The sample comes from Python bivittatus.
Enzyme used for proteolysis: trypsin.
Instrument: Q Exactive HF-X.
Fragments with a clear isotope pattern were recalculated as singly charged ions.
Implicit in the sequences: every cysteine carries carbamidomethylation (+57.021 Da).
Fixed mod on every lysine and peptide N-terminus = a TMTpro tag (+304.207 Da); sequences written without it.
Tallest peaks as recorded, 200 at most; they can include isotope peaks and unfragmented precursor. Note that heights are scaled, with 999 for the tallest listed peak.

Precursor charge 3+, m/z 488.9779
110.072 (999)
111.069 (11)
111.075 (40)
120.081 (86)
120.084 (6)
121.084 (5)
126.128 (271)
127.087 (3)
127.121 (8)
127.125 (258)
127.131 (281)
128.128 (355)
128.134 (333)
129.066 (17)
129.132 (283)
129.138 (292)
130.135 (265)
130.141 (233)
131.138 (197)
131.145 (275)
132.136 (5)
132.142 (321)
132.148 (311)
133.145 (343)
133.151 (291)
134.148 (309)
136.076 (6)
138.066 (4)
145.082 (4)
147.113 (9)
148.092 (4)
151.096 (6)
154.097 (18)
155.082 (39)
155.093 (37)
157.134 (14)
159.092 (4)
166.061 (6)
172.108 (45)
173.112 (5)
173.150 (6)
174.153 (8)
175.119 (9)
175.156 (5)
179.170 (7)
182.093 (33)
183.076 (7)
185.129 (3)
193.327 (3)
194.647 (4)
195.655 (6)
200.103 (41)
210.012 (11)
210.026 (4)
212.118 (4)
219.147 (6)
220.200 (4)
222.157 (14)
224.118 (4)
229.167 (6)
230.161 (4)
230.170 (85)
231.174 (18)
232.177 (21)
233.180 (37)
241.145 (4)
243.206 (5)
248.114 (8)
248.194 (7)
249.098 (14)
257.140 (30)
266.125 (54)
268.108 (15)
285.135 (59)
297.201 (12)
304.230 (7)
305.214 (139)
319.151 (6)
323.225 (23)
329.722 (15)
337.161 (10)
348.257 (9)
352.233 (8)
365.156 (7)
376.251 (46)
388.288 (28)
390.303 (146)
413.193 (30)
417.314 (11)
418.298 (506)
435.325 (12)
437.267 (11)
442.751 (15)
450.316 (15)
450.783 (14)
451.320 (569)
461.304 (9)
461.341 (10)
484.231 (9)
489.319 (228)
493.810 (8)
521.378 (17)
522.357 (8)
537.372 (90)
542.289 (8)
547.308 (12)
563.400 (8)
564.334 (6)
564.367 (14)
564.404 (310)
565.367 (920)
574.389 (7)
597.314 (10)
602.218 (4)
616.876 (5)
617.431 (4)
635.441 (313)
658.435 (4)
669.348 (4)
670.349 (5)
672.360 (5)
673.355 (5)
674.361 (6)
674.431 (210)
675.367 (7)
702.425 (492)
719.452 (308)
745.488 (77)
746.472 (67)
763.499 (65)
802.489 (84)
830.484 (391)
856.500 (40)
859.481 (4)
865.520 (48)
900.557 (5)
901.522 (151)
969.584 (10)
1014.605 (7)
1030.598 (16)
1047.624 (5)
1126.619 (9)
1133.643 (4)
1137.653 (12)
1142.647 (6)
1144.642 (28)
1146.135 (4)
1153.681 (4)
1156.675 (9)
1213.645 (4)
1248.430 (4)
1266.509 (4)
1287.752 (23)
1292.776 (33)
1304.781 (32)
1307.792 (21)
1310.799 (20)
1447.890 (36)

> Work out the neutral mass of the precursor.
1463.912 Da = 3 × (m/z − 1.00728).

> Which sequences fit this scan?
IFHQAIK [very strong]

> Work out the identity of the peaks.
110.072 -> Imm-H, 565.367 -> b2, 451.320 -> y1, 418.298 -> b1, 702.425 -> b3, 830.484 -> b4, 128.128 -> reporter, 133.145 -> reporter, 128.134 -> reporter, 132.142 -> reporter, 635.441 -> y3, 132.148 -> reporter, 564.404 -> y2, 134.148 -> reporter, 129.138 -> reporter, 133.151 -> reporter, 129.132 -> reporter, 127.131 -> reporter, 131.145 -> reporter, 126.128 -> reporter, 130.135 -> reporter, 127.125 -> reporter, 130.141 -> reporter, 674.431 -> a3, 131.138 -> reporter, 901.522 -> b5, 390.303 -> a1, 305.214 -> cleaved tag, 537.372 -> a2, 120.081 -> Imm-F, 802.489 -> a4, 745.488 -> y4-H2O, 746.472 -> y4-NH3, 763.499 -> y4, 285.135 -> internal FH, 266.125 -> internal HQ, 172.108 -> internal QA-CO, 200.103 -> internal QA, 111.075 -> Imm-H isotope, 413.193 -> internal FHQ, 257.140 -> internal FH-CO, 1030.598 -> y6-NH3, 442.751 -> b5-NH3²⁺, 157.134 -> internal AI-CO, 450.783 -> y5²⁺, 337.161 -> internal HQA, 484.231 -> internal FHQA, 127.121 -> reporter, 1014.605 -> b6, 900.557 -> y5, 121.084 -> Imm-F isotope, 1047.624 -> y6, 173.112 -> internal QA-CO isotope, 132.136 -> reporter, 617.431 -> y3-H2O, 185.129 -> internal AI

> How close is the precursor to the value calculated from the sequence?
The error is +0.6 ppm relative to the theoretical m/z of 488.9776.

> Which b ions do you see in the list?
b1, b2, b3, b4, b5 and b6.

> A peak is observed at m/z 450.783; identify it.
At m/z 450.783: y5²⁺, corresponding to the last 5 residues (HQAIK), charge 2+.